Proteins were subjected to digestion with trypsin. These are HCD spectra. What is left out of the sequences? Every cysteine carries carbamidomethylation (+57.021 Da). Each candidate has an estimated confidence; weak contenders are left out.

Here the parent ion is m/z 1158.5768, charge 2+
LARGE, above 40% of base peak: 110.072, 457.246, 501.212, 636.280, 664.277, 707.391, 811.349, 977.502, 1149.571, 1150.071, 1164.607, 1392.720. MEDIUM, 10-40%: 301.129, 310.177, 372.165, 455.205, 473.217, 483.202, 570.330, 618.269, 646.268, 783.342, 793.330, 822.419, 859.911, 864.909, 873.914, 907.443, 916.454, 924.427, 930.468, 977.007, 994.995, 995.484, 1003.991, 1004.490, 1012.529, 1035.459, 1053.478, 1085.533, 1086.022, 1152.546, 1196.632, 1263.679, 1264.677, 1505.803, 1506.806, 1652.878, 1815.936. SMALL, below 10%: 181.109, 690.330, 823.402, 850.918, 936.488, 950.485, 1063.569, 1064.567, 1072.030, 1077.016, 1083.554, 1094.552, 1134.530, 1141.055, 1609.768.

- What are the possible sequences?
  EYAHYFLEVTLQDHIFYK
Est. probability: 0.99

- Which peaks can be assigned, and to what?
  110.072 H immonium, 301.129 int(HY), 310.177 y2, 457.246 y3, 473.217 a4, 483.202 b4-H2O, 501.212 b4, 570.330 y4, 636.280 a5, 646.268 b5-H2O, 664.277 b5, 707.391 y5, 793.330 b6-H2O, 811.349 b6, 822.419 y6, 864.909 b14-H2O++, 873.914 b14++, 924.427 b7, 930.468 b15++, 950.485 y7, 977.007 y15++, 977.502 y15++ isotope, 994.995 b16-H2O++, 995.484 b16-NH3++, 1003.991 b16++, 1004.490 b16++ isotope, 1012.529 y16++, 1035.459 b8-H2O, 1053.478 b8, 1063.569 y8, 1064.567 y8 isotope, 1077.016 b17-NH3++, 1085.533 b17++, 1134.530 b9-H2O, 1149.571 p-H2O++, 1150.071 p-NH3++, 1152.546 b9, 1164.607 y9, 1263.679 y10, 1264.677 y10 isotope, 1392.720 y11, 1505.803 y12, 1506.806 y12 isotope, 1609.768 b13, 1652.878 y13, 1815.936 y14

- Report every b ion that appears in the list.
  b4, b5, b6, b7, b8, b9, b13, b14, b15, b16 and b17.

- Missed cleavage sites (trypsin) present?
  Missed cleavages: none.

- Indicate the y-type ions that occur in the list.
  y2, y3, y4, y5, y6, y7, y8, y9, y10, y11, y12, y13, y14, y15 and y16.